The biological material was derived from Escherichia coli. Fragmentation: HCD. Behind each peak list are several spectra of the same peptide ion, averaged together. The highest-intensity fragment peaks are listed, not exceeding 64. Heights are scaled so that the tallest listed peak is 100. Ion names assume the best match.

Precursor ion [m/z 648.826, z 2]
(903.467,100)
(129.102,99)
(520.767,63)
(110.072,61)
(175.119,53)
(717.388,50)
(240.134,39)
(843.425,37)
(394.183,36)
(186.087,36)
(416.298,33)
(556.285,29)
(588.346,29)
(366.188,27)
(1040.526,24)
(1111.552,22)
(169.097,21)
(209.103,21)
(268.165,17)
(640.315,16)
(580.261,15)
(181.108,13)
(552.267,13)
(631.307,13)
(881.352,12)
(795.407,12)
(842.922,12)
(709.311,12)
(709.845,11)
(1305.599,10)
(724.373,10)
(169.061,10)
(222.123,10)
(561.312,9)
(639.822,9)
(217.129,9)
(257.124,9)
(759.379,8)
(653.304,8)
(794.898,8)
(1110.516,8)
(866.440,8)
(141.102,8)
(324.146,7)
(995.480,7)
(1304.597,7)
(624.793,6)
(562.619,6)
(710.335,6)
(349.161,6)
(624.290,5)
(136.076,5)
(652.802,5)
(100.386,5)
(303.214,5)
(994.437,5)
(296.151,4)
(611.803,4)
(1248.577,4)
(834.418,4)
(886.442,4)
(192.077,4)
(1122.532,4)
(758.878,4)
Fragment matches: 110.072 -> immonium H; 169.061 -> b2-NH3; 175.119 -> y1; 181.108 -> AH-CO internal; 186.087 -> b2; 209.103 -> AH internal; 257.124 -> b3; 296.151 -> HW-CO internal; 303.214 -> y2; 324.146 -> HW internal; 366.188 -> a4; 394.183 -> b4; 416.298 -> y3; 520.767 -> y8^2; 552.267 -> a5; 556.285 -> y9^2; 580.261 -> b5; 588.346 -> y5; 611.803 -> y10-NH3^2; 639.822 -> parent-H2O^2; 640.315 -> parent-NH3^2; 709.311 -> b6; 717.388 -> y6; 881.352 -> b8; 886.442 -> y7-NH3; 903.467 -> y7; 994.437 -> b9; 1040.526 -> y8; 1122.532 -> b10
Assignment: GQAHWEGDIKR (confidence 0.99)
Chemical formula: C56H85N19O17
Protein: Peroxiredoxin OsmC (osmC, P0C0L2)
Protein's organism: Escherichia coli